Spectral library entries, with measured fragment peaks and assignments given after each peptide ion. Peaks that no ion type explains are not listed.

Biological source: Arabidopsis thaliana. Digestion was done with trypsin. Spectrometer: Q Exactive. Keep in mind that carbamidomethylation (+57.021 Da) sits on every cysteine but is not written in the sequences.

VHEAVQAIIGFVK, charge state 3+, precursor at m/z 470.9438
<pre>
120.082(1.00) "imm F"
129.103(0.46) "y1-H2O"
130.087(0.25) "y1-NH3"
147.114(0.42) "y1"
197.130(0.17) "y3^2"
237.135(0.15) "b2"
246.182(0.10) "y2"
366.181(0.06) "b3"
374.241(0.68) "y7^2"
437.216(0.22) "b4"
450.272(0.27) "y4"
536.287(0.23) "b5"
563.362(0.33) "y5"
676.437(0.11) "y6"
735.379(0.15) "b7"
</pre>
Certainty: confident

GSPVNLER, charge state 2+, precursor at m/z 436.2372
<pre>
145.061(0.08) "b2"
157.098(0.02) "int(SP-CO)"
158.093(0.04) "y1-NH3"
169.134(0.58) "int(PV-CO)"
175.120(0.33) "y1"
185.093(0.04) "int(SP)"
197.130(0.18) "int(PV)"
215.140(0.04) "int(LE-CO)"
224.104(0.04) "b3-H2O"
242.114(0.01) "b3"
243.135(0.01) "int(LE)"
287.137(0.04) "y2-NH3"
304.162(0.07) "y2"
311.171(0.06) "int(PVN)"
355.696(0.02) "y6-NH3^2"
364.210(0.33) "y6^2"
417.248(0.11) "y3"
427.230(0.02) "parent-H2O^2"
514.262(0.09) "y4-NH3"
531.291(1.00) "y4"
630.360(0.63) "y5"
710.388(0.02) "y6-NH3"
727.413(0.41) "y6"
</pre>
Certainty: confident

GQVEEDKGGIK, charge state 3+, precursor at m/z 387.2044
<pre>
129.103(1.00) "y1-H2O"
130.087(0.52) "y1-NH3"
147.114(0.53) "y1"
158.093(0.11) "a2"
169.061(0.75) "b2-NH3"
186.088(0.81) "b2"
201.124(0.46) "int(VE-CO)"
229.119(0.21) "int(VE)"
309.185(0.15) "y6^2"
364.703(0.19) "y7-H2O^2"
374.242(0.83) "y4"
429.225(1.00) "y8-H2O^2"
438.230(0.20) "y8^2"
487.761(0.12) "y9^2"
502.337(0.20) "y5"
543.279(0.15) "y10-NH3^2"
617.368(0.35) "y6"
746.404(0.46) "y7"
875.447(0.55) "y8"
</pre>
Certainty: confident

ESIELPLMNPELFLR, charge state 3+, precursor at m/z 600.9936
<pre>
120.082(0.17) "imm F"
175.120(0.10) "y1"
183.150(0.28) "int(LP-CO)"
189.087(0.05) "a2"
199.073(0.08) "b2-H2O"
199.110(0.05) "int(PE-CO)"
211.145(0.23) "int(LP)"
215.139(0.06) "int(IE-CO)"
227.104(0.09) "int(PE)"
243.136(0.18) "int(IE)"
312.156(0.21) "b3-H2O"
340.190(0.05) "int(ELP)"
387.730(0.27) "y6^2"
435.271(0.09) "y3"
441.202(0.10) "b4-H2O"
456.231(0.09) "int(PLMN)"
459.214(0.06) "b4"
548.357(0.46) "y4"
554.286(0.06) "b5-H2O"
659.389(0.06) "y5-H2O"
677.398(0.27) "y5"
774.455(1.00) "y6"
888.493(0.37) "y7"
1019.527(0.09) "y8"
</pre>
Certainty: confident

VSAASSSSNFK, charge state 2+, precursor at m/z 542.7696
<pre>
129.103(0.25) "y1-H2O"
130.087(0.10) "y1-NH3"
131.082(0.17) "int(SA-CO)"
143.082(0.13) "int(AA)"
147.114(0.18) "y1"
159.077(0.25) "int(SA)"
159.114(0.49) "a2"
169.098(0.54) "b2-H2O"
187.109(0.37) "b2"
230.115(0.15) "int(SAA)"
240.135(0.60) "b3-H2O"
258.146(0.22) "b3"
294.182(0.18) "y2"
391.201(0.09) "y3-NH3"
408.229(0.16) "y3"
495.260(0.16) "y4"
582.292(0.25) "y5"
669.324(0.46) "y6"
738.343(0.09) "y7-H2O"
739.334(0.06) "y7-NH3"
756.356(1.00) "y7"
809.383(0.08) "y8-H2O"
827.393(0.69) "y8"
880.420(0.08) "y9-H2O"
881.406(0.07) "y9-NH3"
898.431(0.65) "y9"
967.454(0.09) "y10-H2O"
985.463(0.59) "y10"
</pre>
Certainty: confident